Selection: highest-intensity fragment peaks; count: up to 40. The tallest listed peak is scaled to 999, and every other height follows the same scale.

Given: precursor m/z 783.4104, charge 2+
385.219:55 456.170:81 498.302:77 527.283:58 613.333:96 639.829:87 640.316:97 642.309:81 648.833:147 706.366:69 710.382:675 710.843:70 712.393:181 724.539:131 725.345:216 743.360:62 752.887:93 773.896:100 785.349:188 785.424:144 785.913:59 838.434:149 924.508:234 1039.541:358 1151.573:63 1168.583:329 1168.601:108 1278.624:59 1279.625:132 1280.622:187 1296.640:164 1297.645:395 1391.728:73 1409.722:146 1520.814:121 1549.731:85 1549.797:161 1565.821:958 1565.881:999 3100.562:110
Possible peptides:
* (cam)-VLQEDTLPDLHTK | 85%
* another sequence or form | 15%
Mods: carbamidomethylation on the N-terminus
Calculated mass: 1564.8097 Da
Precursor error: -2.2 ppm
Intensity explained: 55%
Backbone bonds with an ion: 10 of 12
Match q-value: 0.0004
Protein match: Basigin (Bsg, P18572)
Protein positions: 177-189
Measured neutral mass: 1564.806 Da
What each peak is: 385.219 = y3, 498.302 = y4, 613.333 = y5, 710.382 = y6, 924.508 = y8, 1039.541 = y9, 1168.583 = y10, 1296.640 = y11, 1409.722 = y12, 527.283 = b4, 642.309 = b5, 743.360 = b6, 1278.624 = y11-H2O, 1279.625 = y11-NH3, 640.316 = y11-NH3++, 1391.728 = y12-H2O, 725.345 = b6-H2O, 838.434 = b7-H2O, 1565.821 = precursor, 1280.622 = y11-NH3 M+1

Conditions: organism=Mus musculus. Recorded for this sample: material: sperm; genotype: wild type; extract: urea lysate, trypsin digest. Enzyme used for proteolysis: trypsin. Data acquired on timsTOF Pro.